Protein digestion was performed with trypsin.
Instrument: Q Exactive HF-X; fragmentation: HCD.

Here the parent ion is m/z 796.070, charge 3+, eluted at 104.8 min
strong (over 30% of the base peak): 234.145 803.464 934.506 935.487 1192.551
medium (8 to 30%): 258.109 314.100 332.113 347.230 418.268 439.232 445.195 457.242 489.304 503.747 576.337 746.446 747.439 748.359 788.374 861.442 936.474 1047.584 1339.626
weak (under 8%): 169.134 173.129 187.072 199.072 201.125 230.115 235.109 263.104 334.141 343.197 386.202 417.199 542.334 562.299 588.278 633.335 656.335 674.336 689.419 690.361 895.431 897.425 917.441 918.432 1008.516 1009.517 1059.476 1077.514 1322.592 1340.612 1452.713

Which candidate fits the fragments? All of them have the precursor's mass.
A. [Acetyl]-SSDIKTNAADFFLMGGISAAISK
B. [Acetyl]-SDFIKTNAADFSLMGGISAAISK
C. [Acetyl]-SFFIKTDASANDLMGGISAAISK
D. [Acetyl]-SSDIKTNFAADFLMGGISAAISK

D, that is, [Acetyl]-SSDIKTNFAADFLMGGISAAISK. b and y ion matches: 17 for A, 13 for B, 12 for C and 19 for D.

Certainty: firm
Marked peaks:
- y2 +SK, 234.145
- y3 +I, 347.230
- y4 +A, 418.268
- y5 +A, 489.304
- y6 +S, 576.337
- y7 +I, 689.419
- y8 +G, 746.446
- y9 +G, 803.464
- y10 +M, 934.506
- y11 +L, 1047.584
- b3 +[Acetyl]-SSD, 332.113
- b4 +I, 445.195
- b6 +KT, 674.336
- b7 +N, 788.374
- b9 2+ +FA, 503.747
- b10 +A, 1077.514
- b11 +D, 1192.551
- b12 +F, 1339.626
- b13 +L, 1452.713
- y4-NH3 2+, 201.125
- b2-H2O, 199.072
- b3-H2O, 314.100
- b8-H2O, 917.441
- b8-NH3, 918.432
- b12-NH3, 1322.592
- b17-NH3 2+, 897.425
- a4, 417.199
- int AD, 187.072
- int SAA, 230.115
- int DF-CO, 235.109
- int AAD, 258.109
- int DF, 263.104
- int ADF, 334.141
- int ISAA, 343.197